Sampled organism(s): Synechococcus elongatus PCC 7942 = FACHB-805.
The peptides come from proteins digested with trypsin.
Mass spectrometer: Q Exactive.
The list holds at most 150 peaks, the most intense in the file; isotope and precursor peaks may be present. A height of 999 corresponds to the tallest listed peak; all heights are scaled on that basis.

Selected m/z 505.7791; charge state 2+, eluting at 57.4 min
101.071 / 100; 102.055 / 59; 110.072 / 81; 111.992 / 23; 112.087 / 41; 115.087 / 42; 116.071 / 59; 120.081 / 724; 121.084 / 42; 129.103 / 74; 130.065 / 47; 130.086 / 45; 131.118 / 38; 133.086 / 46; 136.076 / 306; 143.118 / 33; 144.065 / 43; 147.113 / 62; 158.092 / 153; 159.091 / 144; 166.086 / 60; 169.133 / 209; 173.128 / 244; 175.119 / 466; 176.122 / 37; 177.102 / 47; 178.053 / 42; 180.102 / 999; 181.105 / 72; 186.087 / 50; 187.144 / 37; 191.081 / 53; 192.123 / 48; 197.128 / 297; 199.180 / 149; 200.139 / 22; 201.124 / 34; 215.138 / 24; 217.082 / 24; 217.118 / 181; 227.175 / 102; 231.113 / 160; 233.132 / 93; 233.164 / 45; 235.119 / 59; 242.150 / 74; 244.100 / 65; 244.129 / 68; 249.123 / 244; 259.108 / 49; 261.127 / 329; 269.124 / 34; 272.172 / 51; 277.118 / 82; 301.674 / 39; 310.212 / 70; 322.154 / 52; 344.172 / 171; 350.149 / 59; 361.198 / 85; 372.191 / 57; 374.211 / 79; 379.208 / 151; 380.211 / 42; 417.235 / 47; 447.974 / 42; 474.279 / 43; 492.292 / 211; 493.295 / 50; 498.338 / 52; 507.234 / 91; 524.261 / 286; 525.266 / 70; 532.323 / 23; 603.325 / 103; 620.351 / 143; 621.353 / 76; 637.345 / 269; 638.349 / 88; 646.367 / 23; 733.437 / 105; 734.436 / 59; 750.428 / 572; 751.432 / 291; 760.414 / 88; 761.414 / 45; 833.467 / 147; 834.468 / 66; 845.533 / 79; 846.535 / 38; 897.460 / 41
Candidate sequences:
- LM[Oxidation]LIYWR (near certain)
Modified residues: oxidation on M2
Molecular formula: C49H75N11O10S
Mass error: +1.7 ppm
Matched intensity: 38%
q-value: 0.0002
Observed mass: 1009.544 Da
Order not fixed by the main ion series: none
Fragment annotation: {"112.087": "Imm-R-NH3", "136.076": "Imm-Y", "158.092": "y(1)-NH3", "159.091": "Imm-W", "175.119": "y(1)", "176.122": "y(1)+i", "197.128": "b(2)-CH4SO", "233.132": "a(2)", "261.127": "b(2)", "310.212": "b(3)-CH4SO", "344.172": "y(2)-NH3", "361.198": "y(2)", "374.211": "b(3)", "524.261": "y(3)", "525.266": "y(3)+i", "637.345": "y(4)", "638.349": "y(4)+i", "750.428": "y(5)", "751.432": "y(5)+i", "833.467": "y(6)-CH4SO", "834.468": "y(6)-CH4SO+i", "897.460": "y(6)"}